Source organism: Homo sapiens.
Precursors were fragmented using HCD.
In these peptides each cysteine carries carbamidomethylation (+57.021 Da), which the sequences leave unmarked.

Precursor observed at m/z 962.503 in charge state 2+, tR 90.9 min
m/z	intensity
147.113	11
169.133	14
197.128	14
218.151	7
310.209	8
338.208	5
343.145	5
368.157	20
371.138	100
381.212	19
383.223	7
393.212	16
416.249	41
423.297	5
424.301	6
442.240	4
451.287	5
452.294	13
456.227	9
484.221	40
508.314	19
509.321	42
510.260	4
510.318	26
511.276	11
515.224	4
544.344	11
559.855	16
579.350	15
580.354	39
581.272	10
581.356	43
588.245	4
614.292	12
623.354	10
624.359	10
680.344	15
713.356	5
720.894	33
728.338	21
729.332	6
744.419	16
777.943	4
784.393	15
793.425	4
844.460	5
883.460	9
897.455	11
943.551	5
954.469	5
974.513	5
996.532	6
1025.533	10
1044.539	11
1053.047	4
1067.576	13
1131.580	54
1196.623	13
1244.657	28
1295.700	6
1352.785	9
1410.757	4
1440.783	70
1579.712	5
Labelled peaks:
147.113,y1
169.133,internal-PV-CO
197.128,internal-PV
310.209,internal-LPV
343.145,a3
371.138,b3
416.249,y4
423.297,internal-LPVI
456.227,a4
484.221,b4
544.344,y5
581.272,b5
680.344,b6
720.894,y13++
793.425,b7
844.460,y7
1044.539,y9
1131.580,y10
1244.657,y11
1440.783,y13
Best candidate: (-17.03)-QVCLPVISAENWKPATK
How sure: very strong, 99%
PTMs: cyclisation to pyroglutamate on the N-terminus
Explained intensity: 48%